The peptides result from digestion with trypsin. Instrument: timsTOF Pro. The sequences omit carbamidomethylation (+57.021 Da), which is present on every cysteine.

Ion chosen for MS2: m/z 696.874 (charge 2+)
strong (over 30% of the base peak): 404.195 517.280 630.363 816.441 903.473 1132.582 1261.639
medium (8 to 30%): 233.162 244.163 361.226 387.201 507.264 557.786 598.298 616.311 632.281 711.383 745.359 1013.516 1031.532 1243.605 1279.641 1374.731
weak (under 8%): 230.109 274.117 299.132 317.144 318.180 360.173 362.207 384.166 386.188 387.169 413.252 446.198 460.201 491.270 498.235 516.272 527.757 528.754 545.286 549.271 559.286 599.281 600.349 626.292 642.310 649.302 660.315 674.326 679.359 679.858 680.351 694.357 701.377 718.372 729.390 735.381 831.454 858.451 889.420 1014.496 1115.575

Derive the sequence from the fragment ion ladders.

With m/z 696.874 and charge 2+, the precursor has a neutral mass of 1391.733 Da.

In the y series, reading runs from the C-terminus and begins at water plus a proton (19.018):
y2 244.163: +225.145 = tentatively K + P, order unknown
y3 404.195: +160.032 = C(+57.02)
y4 517.280: +113.085 = L/I
y5 630.363: +113.083 = L/I
y6 816.441: +186.078 = W
y7 903.473: +87.032 = S
y8 1031.532: +128.059 = Q
y9 1132.582: +101.050 = T
y10 1279.641: +147.059 = F
Subtracting the last y ion from MH+: 113.10 = L/I

Partial sequence: LFTQSWLLC(225.145 Da). Leu and Ile weigh the same, so both are written L.

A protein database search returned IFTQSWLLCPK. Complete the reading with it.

Gap 225.145 -> PK (225.148)
Its calculated mass is 1391.727 Da, and the precursor gives 1391.733.

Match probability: 99%
Ions assigned:
233.16,a2
244.16,y2
274.12,SW internal
299.13,TQS-18 internal
317.14,TQS internal
362.21,b3
386.19,y3-18
387.17,y3-17
387.20,SWL internal
404.20,y3
413.25,WLL internal
507.26,y8-18^2
516.27,y8^2
517.28,y4
557.79,y9-18^2
559.29,b5-18
630.36,y5
745.36,b6-18
816.44,y6
858.45,b7-18
903.47,y7
1013.52,y8-18
1014.50,y8-17
1031.53,y8
1132.58,y9
1261.64,y10-18
1279.64,y10